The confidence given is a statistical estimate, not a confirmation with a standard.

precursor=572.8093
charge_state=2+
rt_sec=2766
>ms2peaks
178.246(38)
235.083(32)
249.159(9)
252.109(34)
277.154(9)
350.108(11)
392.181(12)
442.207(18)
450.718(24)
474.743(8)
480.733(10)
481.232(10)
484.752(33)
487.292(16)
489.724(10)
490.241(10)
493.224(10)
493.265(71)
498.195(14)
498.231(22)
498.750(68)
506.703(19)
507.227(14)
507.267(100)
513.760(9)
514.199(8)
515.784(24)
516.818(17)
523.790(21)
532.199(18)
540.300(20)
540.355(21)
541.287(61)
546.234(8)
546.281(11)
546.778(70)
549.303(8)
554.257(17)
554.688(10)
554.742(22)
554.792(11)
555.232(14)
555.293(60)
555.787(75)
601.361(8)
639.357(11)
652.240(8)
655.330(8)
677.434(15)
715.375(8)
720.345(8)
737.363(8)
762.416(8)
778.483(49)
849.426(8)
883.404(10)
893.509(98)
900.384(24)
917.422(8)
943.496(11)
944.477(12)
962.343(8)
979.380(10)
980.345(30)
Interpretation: NHDTLRYLL [almost certain]
Formula: C51H81N15O15 | Monoisotopic mass: 1143.6037 Da | Bonds covered: 7 of 8 | From protein: Rho GTPase-activating protein 9 (ARHGAP9, Q9BRR9) | Position in protein: 681-689 | Measured neutral mass: 1143.604 Da | Residues whose order the peaks leave open: L5-R6
Ions assigned: 235.08 = b2-NH3; 252.11 = b2; 350.11 = b3-NH3; 442.21 = b7-NH3 2+; 450.72 = b7 2+; 498.75 = b8-NH3 2+; 507.27 = b8 2+; 515.78 = y8 2+; 677.43 = y5; 720.35 = b6-NH3; 737.36 = b6; 778.48 = y6; 883.40 = b7-NH3; 893.51 = y7

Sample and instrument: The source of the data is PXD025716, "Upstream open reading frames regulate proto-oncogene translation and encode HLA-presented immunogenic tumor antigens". The biological source of the sample is Homo sapiens. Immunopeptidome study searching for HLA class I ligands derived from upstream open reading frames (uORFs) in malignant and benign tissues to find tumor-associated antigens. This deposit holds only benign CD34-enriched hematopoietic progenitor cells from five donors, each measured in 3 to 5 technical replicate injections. The sample: material: CD34-enriched hematopoietic progenitor cells from mobilized blood; clinical group: benign (no hematological malignancy); extract: HLA class I peptides (W6/32 immunoaffinity); method: nano-LC-MS/MS, Orbitrap Fusion Lumos, CID, positive. A protease was not used on the sample before the peptides were measured. The fragments were produced by CID.